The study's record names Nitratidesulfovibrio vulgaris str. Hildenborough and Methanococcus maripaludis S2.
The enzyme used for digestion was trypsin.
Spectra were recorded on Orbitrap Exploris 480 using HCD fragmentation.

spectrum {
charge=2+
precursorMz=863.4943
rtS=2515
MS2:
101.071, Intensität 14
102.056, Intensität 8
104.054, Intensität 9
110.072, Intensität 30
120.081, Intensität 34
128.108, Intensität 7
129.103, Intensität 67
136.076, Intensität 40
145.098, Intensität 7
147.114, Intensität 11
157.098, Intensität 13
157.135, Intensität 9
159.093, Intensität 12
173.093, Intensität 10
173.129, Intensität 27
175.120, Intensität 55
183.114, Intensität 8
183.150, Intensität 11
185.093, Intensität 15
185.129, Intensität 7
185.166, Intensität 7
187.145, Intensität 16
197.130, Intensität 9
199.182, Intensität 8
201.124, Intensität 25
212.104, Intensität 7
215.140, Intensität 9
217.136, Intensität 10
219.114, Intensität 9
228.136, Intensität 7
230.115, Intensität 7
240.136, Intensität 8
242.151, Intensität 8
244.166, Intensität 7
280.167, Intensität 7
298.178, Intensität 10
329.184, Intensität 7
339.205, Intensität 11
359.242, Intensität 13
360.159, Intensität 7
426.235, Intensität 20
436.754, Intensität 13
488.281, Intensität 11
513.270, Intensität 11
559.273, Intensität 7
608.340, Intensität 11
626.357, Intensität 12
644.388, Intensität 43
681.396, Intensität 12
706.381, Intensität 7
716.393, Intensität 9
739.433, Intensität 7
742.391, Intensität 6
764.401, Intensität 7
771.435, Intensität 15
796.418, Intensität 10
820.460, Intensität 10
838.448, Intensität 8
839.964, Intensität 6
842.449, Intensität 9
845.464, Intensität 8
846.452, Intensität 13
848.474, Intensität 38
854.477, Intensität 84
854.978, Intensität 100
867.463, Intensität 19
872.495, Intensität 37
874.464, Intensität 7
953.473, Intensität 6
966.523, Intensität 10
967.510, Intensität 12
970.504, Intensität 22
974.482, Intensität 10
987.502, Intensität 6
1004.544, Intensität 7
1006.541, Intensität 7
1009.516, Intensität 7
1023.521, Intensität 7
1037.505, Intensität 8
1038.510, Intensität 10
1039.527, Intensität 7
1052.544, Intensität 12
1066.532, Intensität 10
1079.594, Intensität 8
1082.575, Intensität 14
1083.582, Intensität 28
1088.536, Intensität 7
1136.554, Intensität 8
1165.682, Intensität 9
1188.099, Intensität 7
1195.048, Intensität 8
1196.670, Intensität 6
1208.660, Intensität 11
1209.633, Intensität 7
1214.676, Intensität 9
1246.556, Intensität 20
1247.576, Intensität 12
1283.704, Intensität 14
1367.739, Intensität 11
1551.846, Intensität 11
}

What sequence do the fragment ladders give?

The neutral mass is 1724.974 Da for the 2+ precursor at m/z 863.4943.

y series from the C-terminal end, starting value H2O + H+ (19.018):
y1 175.120: +156.102 = R
y3 359.242: +184.122 = a gap that could be A + L/I
y4 488.281: +129.039 = E
y5 644.388: +156.107 = R
y7 872.495: +228.107 = a gap that could be D + L/I, or E + V, or M + P
Whole peptide (MH+) minus the last y ion: 853.49 = a gap, left open

Start at 1.007 (a proton) and follow the b series from the N-terminus:
b2 185.093: +184.086 = a gap that could be P + S
b3 298.178: +113.085 = L/I
b4 426.235: +128.057 = Q
b5 513.270: +87.035 = S
b6 626.357: +113.087 = L/I
b7 739.433: +113.076 = L/I
b8 854.477: +115.044 = D
b10 1082.575: +228.098 = a gap that could be D + L/I, or E + V, or M + P, or N + N
b12 1367.739: +285.164 = a gap that could be V + W
b14 1551.846: +184.107 = a gap that could be A + L/I
Step from the final b ion to the whole peptide (MH+ - H2O): 156.12 = R

These singly charged ions give only part of the sequence: [gap 184.086]LQSLLD[gap 228.098]RE[gap 184.107]R. L stands for leucine or isoleucine, which have the same mass.

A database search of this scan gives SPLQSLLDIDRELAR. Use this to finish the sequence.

184.086 = SP (calculated 184.085)
228.098 = ID (calculated 228.111)
184.107 = LA (calculated 184.121)
Whole peptide: calculated 1724.942 Da, measured 1724.974.

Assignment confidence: 90%
Fragment matches:
854.978	p-NH3++
854.477	b_8
175.120	y_1
644.388	y_5
872.495	y_7
1083.582	y_9-NH3
173.129	internal SL-CO
201.124	internal SL
970.504	y_8-NH3
426.235	b_4
185.093	b_2
771.435	y_13++
1082.575	b_10
101.071	imm(Q)
1283.704	y_11-NH3
157.098	a_2
359.242	y_3
436.754	y_7++
626.357	b_6
608.340	b_6-H2O
1367.739	b_12
339.205	internal PLQ
1551.846	b_14
488.281	y_4
513.270	b_5
298.178	b_3
157.135	internal LA-CO
242.151	internal LQ
102.056	imm(E)
183.114	internal SL-H2O
280.167	b_3-H2O
329.184	internal LQS
706.381	y_12-NH3++
739.433	b_7
185.129	internal LA
742.391	y_6-NH3
1196.670	y_10-NH3